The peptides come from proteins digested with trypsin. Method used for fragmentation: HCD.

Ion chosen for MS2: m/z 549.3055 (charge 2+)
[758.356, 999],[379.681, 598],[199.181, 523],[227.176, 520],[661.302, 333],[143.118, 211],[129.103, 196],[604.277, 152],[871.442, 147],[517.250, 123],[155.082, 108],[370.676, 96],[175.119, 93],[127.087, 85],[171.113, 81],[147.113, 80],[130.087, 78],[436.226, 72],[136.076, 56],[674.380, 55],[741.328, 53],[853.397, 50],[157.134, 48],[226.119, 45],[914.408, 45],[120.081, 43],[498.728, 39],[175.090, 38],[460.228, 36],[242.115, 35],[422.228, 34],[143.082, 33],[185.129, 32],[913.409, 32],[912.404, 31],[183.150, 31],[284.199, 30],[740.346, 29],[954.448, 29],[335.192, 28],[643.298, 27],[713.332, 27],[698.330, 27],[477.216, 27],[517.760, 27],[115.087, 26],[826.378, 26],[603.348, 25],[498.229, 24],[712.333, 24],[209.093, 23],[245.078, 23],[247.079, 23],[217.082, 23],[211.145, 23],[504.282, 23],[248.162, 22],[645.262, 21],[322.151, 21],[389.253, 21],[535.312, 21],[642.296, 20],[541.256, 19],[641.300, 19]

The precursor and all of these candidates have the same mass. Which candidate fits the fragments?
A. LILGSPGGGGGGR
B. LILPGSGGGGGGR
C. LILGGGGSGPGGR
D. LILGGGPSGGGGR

B
The counts of b and y ions that match are 8 for A, 10 for B, 6 for C and 6 for D.

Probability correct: 0.99
Fragment ions:
mz,ion
127.087,internal PG-CO
155.082,internal PG
175.119,y(1)
183.150,internal LP-CO
199.181,a(2)
211.145,internal LP
227.176,b(2)
242.115,internal PGS
322.151,y(9)-H2O++
370.676,y(10)-H2O++
379.681,y(10)++
436.226,y(11)++
460.228,y(6)
517.250,y(7)
604.277,y(8)
643.298,y(9)-H2O
661.302,y(9)
740.346,y(10)-H2O
741.328,y(10)-NH3
758.356,y(10)
871.442,y(11)